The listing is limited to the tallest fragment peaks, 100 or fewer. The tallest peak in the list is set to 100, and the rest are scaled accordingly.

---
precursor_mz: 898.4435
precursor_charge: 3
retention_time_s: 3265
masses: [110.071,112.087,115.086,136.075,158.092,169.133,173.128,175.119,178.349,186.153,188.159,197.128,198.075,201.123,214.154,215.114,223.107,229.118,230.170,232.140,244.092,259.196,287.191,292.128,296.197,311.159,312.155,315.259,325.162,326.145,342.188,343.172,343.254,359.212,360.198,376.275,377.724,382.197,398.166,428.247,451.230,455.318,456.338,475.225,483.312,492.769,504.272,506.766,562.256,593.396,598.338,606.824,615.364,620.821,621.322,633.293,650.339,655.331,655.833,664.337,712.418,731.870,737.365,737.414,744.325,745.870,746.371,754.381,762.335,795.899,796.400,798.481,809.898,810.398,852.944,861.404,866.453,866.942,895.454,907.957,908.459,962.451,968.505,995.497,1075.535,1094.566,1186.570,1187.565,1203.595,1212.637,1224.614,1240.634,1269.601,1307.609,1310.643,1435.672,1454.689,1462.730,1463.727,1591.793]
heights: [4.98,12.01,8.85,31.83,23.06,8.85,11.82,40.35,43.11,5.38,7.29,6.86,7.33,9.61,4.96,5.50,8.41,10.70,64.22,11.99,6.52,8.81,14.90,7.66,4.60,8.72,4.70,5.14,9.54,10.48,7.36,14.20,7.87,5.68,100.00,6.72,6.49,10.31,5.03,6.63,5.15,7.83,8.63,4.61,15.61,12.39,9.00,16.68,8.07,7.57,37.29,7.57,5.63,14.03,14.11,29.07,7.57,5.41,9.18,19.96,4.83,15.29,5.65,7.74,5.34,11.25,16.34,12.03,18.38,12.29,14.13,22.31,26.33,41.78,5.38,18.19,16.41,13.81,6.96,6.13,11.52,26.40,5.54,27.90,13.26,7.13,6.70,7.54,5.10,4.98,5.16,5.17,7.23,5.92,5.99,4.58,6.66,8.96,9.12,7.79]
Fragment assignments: imm. R-17 (112.09), imm. Y (136.08), y1-17 (158.09), PV-28 internal (169.13), TV-28 internal (173.13), y1 (175.12), PV internal (197.13), TV internal (201.12), y2-17 (215.11), EV internal (229.12), cleaved tag (230.17), y2 (232.14), DQ internal (244.09), a1 (259.20), b1 (287.19), YQ internal (292.13), PVD internal (312.16), y3-18 (342.19), y3-17 (343.17), y3 (360.20), b5(2+) (377.72), a3 (455.32), y4 (475.23), b3 (483.31), b7(2+) (506.77), y5 (562.26), b4 (598.34), b9(2+) (620.82), b9(2+) iso1 (621.32), y6 (633.29), b10-18(2+) (655.33), b10(2+) (664.34), b5-17 (737.41), y7-18 (744.33), b11(2+) (745.87), b11(2+) iso1 (746.37), y7 (762.34), b12(2+) (809.90), b12(2+) iso1 (810.40), y8 (861.40), b14-18(2+) (907.96), b14-18(2+) iso1 (908.46), y9 (962.45), b7-17 (995.50), y10 (1075.54), b8-17 (1094.57), y11-17 (1186.57), y11-17 iso1 (1187.57), y11 (1203.60), a9 (1212.64), b9 (1240.63), b10-17 (1310.64), y13-18 (1435.67)
Candidates:
1. [TMT6plex]-GPVDREEVESYQLTVEASDQGR, very strong
Modifications: a TMT 6/10/11-plex tag on the N-terminus | Formula: C110[13C]4H182N31[15N]O43 | Share of listed intensity explained: 67% | Backbone bonds with an ion: 18 of 21 | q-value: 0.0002 | Protein match: Cadherin EGF LAG seven-pass G-type receptor 2 (CELSR2, Q9HCU4) | Position in protein: 353-374 | Neutral mass: 2692.309 Da | Residues the ladder does not order: P2-V3, V8-E9

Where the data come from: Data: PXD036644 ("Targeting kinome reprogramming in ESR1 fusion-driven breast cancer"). Species in the dataset: Homo sapiens and Mus musculus. Cryo-pulverized tumors lysed in 8M urea, LysC/trypsin digested, TMT11 labelled, high-pH RP fractionated (96 to 25 fractions); Fe-NTA phosphopeptide enrichment; Easy-nLC 1200 with Orbitrap Fusion Lumos, HCD. Digestion protease: trypsin. Precursor fragmentation: HCD.